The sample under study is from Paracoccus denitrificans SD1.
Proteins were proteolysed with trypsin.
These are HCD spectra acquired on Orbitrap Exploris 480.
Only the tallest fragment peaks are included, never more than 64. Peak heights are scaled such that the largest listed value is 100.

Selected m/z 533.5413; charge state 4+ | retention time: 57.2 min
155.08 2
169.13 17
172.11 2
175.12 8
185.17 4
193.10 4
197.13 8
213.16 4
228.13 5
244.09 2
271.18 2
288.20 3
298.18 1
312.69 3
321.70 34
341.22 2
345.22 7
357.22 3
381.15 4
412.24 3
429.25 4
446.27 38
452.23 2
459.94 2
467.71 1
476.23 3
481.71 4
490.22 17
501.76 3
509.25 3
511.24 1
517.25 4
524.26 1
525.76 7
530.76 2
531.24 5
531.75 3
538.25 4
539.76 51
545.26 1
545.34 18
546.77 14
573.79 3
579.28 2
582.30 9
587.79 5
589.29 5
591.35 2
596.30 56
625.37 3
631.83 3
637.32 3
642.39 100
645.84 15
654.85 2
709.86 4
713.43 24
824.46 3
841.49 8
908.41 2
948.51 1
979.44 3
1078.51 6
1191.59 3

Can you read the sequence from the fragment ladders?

The precursor is at m/z 533.5413, its charge is 4+, and its neutral mass is 2130.136 Da.

The y series is read from the C-terminus and starts from water plus a proton (19.018):
y1 175.12: +156.10 = R
y2 288.20: +113.08 = L/I
y3 345.22: +57.02 = G
y4 446.27: +101.05 = T
y5 545.34: +99.07 = V
y6 642.39: +97.05 = P
y7 713.43: +71.04 = A
y8 841.49: +128.06 = Q
From: last y ion; to: whole peptide (MH+); difference: 1289.65 = a stretch that the mass alone does not identify

b series, N-terminal residue first, counted from a proton (1.007):
b2 244.09: +243.08 = a gap that may be D + Q, or E + N, or G + W (this step gives no order)
b3 381.15: +137.06 = H
b4 509.25: +128.10 = K
b 908.41: +399.16 = a stretch that the mass alone does not identify
b 979.44: +71.03 = A
b 1078.51: +99.07 = V
b 1191.59: +113.08 = L/I

Given the precursor mass, the b ion at 1191.59 and the y ion at 841.49 break bonds that are 99.07 apart: V

From these steps alone: {243.08}HK{399.16}AVLVQAPVTGLR. Leu and Ile weigh the same, so both are written L.

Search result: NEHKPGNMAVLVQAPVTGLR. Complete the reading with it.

NE accounts for the 243.08 gap (calc. 243.086).
PGNM accounts for the 399.16 gap (calc. 399.158).
Calculated mass 2130.137 Da; observed 2130.136 Da.

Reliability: 99%
Peaks accounted for:
y6 642.39
b11++ 596.30
b10++ 539.76
y4 446.27
y6++ 321.70
y7 713.43
y5 545.34
b9++ 490.22
internal PV-CO 169.13
b12++ 645.84
internal PV 197.13
y8 841.49
y1 175.12
y3 345.22
b10 1078.51
b11-NH3++ 587.79
b10-NH3++ 531.24
internal VQ 228.13
b13++ 709.86
internal VL-CO 185.17
y4-NH3 429.25
b9-NH3++ 481.71
b3 381.15
internal VL 213.16
b4 509.25
b11 1191.59
y8-NH3 824.46
y6-NH3 625.37
y2 288.20
b9 979.44
y6-H2O++ 312.69
y7++ 357.22
y8-H2O++ 412.24
b12-NH3++ 637.32
internal LVQ 341.22
b10-H2O++ 530.76
b8 908.41
internal PG 155.08
y2-NH3 271.18
b2 244.09
internal PVT 298.18